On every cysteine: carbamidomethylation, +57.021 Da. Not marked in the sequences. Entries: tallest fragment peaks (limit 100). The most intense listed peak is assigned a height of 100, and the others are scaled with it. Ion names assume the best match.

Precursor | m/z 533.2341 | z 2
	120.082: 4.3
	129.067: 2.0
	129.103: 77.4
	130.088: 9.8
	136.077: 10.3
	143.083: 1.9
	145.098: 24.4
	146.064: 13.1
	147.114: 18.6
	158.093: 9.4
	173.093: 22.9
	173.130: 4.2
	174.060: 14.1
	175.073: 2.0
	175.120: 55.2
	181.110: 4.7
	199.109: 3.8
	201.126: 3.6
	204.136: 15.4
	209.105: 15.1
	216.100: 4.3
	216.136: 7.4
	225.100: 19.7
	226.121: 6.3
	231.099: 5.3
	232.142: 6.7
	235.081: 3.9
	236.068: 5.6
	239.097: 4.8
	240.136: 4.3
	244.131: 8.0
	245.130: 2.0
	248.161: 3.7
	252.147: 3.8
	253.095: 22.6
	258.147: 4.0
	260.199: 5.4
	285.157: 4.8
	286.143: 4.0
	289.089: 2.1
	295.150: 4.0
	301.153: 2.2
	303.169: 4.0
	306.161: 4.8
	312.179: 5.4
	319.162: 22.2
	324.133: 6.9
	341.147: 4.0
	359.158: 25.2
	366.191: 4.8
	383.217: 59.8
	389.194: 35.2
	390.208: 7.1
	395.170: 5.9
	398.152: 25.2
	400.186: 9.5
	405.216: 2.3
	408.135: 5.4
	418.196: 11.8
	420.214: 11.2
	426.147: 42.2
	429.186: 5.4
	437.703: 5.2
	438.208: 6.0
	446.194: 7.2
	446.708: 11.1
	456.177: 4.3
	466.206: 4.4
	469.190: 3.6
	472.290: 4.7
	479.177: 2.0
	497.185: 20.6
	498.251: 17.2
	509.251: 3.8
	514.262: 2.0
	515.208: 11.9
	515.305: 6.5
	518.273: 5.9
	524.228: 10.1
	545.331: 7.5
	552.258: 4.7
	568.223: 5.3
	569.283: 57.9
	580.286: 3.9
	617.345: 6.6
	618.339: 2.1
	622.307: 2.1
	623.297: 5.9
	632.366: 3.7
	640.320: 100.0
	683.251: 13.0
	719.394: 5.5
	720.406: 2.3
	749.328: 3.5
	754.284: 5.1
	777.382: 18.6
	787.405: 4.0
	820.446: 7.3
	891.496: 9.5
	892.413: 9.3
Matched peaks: {"640.320": "y6", "383.217": "y3", "569.283": "y5", "175.120": "y1", "426.147": "b3", "389.194": "y7++", "398.152": "a3", "253.095": "internal DH", "497.185": "b4", "225.100": "internal DH-CO", "777.382": "y7", "498.251": "y4", "209.105": "internal HA", "174.060": "b1", "146.064": "a1", "683.251": "b6", "446.708": "y8++", "524.228": "parent-H2O++", "158.093": "y1-NH3", "892.413": "y8", "324.133": "internal DHA", "623.297": "y6-NH3", "395.170": "internal DHAA", "408.135": "b3-H2O", "312.179": "y2", "568.223": "b5", "437.703": "y8-H2O++", "754.284": "b7", "366.191": "y3-NH3", "552.258": "y5-NH3", "181.110": "internal HA-CO", "295.150": "y2-NH3", "469.190": "a4", "289.089": "b2", "622.307": "y6-H2O", "479.177": "b4-H2O", "143.083": "internal AA"}
Likeliest peptide: (ac)-MDHAADAHR
Chance of being right: 99%
Mods: acetylation on the N-terminus | Formula: C42H64N16O15S | Calculated monoisotopic mass: 1064.4458 Da | Precursor mass error: +7.4 ppm | Explained intensity: 56% | Neutral mass: 1064.454 Da

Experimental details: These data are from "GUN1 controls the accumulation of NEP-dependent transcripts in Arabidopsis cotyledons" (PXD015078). The sample under study is from Arabidopsis thaliana. Recorded for this sample: strain: Col-0; genotype: wild type; material: seedlings (cotyledons); treatment: lincomycin; time: 6 days after sowing; extract: soluble protein fraction. Digestion enzyme: trypsin. The measurements were made on Q Exactive.